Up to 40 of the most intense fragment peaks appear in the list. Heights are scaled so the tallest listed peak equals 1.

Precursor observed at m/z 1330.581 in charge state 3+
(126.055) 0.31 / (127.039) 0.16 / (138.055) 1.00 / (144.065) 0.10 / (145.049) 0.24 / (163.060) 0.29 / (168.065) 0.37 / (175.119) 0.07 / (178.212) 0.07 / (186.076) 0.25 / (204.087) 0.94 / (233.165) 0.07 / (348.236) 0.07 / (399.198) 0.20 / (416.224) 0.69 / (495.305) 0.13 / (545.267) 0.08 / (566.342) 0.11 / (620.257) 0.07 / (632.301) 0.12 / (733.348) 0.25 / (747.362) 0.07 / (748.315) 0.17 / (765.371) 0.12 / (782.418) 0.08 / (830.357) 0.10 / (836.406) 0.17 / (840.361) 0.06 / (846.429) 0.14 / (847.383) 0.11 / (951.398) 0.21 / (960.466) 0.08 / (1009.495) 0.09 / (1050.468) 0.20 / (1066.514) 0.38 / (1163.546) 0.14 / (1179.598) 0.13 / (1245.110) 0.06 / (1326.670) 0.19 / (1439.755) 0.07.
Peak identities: none made
Assignment: none found
Precursor neutral mass: 3988.721 Da

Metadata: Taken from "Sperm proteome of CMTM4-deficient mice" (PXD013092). Species sampled: Mus musculus. Proteolysis was carried out with trypsin. Measurements were performed with Q Exactive as the instrument.